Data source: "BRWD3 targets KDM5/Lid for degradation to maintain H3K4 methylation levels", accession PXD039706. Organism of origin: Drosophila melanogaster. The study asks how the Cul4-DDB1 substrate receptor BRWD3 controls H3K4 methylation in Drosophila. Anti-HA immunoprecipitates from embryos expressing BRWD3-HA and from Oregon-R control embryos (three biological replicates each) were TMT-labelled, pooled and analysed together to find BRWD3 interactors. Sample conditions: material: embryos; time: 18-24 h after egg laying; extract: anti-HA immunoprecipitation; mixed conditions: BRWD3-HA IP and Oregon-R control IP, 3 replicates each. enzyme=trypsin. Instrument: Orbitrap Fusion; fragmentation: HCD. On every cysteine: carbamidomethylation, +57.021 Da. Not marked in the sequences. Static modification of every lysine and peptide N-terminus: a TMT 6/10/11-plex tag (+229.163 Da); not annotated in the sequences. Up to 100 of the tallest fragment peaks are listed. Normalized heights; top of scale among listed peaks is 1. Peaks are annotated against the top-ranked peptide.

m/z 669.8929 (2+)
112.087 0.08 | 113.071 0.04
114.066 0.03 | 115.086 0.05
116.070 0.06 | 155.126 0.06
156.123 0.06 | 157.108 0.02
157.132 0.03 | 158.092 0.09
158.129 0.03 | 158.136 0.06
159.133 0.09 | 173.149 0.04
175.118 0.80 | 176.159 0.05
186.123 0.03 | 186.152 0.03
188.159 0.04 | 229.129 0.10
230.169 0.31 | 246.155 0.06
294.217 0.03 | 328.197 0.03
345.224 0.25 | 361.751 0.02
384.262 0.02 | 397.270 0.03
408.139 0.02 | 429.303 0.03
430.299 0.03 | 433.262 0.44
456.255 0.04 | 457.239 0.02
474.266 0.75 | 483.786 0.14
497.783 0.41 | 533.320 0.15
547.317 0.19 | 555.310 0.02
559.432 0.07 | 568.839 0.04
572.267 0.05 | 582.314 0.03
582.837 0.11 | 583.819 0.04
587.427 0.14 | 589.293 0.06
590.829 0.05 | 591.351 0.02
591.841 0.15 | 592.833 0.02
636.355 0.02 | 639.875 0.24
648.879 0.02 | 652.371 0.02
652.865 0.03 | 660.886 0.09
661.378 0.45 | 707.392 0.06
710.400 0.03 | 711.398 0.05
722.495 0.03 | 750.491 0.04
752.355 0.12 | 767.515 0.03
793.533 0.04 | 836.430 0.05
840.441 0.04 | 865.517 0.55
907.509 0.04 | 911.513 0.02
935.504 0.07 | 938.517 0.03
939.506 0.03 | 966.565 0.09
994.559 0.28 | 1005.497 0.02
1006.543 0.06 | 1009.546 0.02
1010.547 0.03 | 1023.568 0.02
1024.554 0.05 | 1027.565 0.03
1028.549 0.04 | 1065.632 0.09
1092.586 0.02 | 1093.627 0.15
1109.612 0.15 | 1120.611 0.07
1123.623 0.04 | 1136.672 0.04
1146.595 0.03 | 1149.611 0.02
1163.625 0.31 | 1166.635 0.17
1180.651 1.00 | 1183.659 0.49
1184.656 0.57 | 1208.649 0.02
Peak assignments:
m/z 175.118: y1 +R
m/z 246.155: y2 +A
m/z 345.224: y3 +V
m/z 474.266: y4 +E
m/z 589.293: y5 +D
m/z 752.355: y6 +Y
m/z 587.427: b1 +K
m/z 750.491: b2 +Y
m/z 865.517: b3 +D
m/z 994.559: b4 +E
m/z 497.783: b4(2+)
m/z 1093.627: b5 +V
m/z 547.317: b5(2+)
m/z 582.837: b6(2+) +A
m/z 157.108: y1-H2O
m/z 158.092: y1-NH3
m/z 229.129: y2-NH3
m/z 328.197: y3-NH3
m/z 456.255: y4-H2O
m/z 457.239: y4-NH3
m/z 572.267: y5-NH3
m/z 559.432: a1
m/z 722.495: a2
m/z 966.565: a4
m/z 1065.632: a5
m/z 660.886: precursor-H2O(2+)
m/z 661.378: precursor-NH3(2+)
m/z 408.139: YDE internal
m/z 112.087: immonium R-NH3
m/z 230.169: tag ion
Peptide: KYDEVAR
Confidence: very strong, 99%
PTMs: only the fixed ones; Elemental formula: C54[13C]8H101N13[15N]2O17; Calculated mass: 1337.7709 Da; Precursor error: +0.3 ppm; Explained intensity: 48%; Backbone bonds with an ion: 6 of 6; Measured neutral mass: 1337.771 Da